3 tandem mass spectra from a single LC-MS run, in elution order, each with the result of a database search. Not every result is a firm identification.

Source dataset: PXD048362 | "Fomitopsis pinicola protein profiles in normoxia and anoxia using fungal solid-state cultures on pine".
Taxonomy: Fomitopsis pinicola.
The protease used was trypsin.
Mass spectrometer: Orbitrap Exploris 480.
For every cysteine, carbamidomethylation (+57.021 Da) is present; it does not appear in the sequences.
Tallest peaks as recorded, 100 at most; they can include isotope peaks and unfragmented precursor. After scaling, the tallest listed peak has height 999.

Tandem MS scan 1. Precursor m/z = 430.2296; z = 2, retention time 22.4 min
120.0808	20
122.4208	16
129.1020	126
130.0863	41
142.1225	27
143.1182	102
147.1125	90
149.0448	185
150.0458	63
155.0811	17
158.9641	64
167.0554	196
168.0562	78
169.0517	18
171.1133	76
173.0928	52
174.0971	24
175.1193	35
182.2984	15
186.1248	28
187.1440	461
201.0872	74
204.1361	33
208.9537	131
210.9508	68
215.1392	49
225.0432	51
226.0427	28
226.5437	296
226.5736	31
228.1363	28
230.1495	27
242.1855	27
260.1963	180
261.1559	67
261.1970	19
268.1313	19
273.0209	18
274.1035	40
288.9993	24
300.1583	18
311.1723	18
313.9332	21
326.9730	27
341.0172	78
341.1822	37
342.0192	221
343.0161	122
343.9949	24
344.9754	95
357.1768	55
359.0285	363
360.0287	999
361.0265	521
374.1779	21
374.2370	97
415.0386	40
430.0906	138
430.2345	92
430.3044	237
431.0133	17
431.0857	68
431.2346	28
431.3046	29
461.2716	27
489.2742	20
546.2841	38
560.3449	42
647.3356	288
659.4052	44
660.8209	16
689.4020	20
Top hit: GVEAEIGGK - 75%
Labelled peaks:
mz,ion
147.1125,y(1)
204.1361,y(2)
261.1559,y(3)
374.2370,y(4)
357.1768,b(4)
130.0863,y(1)-NH3
186.1248,y(2)-H2O
268.1313,b(3)-H2O
129.1020,a(2)

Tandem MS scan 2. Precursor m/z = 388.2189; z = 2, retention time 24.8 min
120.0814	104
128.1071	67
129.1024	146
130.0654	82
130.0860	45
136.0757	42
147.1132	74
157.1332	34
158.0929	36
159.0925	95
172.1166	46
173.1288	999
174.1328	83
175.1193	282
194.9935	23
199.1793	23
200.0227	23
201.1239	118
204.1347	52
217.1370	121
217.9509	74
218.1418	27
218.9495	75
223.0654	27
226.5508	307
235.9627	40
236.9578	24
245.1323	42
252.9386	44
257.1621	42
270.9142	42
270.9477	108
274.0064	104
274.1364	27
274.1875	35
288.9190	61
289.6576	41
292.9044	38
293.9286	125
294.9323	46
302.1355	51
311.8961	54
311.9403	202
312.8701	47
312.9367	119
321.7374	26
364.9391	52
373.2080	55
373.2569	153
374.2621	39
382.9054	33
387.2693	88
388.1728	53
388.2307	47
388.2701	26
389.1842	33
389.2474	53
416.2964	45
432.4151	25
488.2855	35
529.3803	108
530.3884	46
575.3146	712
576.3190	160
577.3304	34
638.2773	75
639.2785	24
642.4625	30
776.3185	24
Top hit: SISDVVR - 85%
Precursor mass error: -0.4 ppm
Share of listed intensity explained: 44%
Labelled peaks:
mz,ion
175.1193,y(1)
274.1875,y(2)
373.2569,y(3)
488.2855,y(4)
575.3146,y(5)
201.1239,b(2)
158.0929,y(1)-NH3
257.1621,y(2)-NH3
173.1288,a(2)
302.1355,SDV internal
174.1328,a(2) M+1
374.2621,y(3) M+1
576.3190,y(5) M+1

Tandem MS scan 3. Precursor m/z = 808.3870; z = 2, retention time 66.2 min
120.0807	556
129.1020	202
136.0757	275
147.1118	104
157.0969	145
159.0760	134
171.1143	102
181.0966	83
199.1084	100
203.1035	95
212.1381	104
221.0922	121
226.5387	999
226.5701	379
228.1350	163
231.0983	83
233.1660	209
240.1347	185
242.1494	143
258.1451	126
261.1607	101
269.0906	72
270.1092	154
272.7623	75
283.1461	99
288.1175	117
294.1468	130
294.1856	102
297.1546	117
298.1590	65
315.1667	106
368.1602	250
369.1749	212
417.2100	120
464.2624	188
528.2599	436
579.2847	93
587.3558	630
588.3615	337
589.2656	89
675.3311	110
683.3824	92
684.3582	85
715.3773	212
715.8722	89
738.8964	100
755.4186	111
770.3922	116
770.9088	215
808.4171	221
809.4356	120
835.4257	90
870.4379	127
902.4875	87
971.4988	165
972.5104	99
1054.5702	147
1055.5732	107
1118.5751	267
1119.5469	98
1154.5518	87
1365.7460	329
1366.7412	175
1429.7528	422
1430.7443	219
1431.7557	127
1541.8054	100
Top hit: unknown
Some peaks fit a peptide that may have been co-isolated: VGTEGYFIQPTIFTDVKPHM[Oxidation]K/3 at m/z 808.75, with y(1) 147.1118, b(2) 157.0969, b(3) 258.1451, y(2) 294.1468, y(4) 528.2599, y(6) 755.4186, y(8) 971.4988, y(12) 1429.7528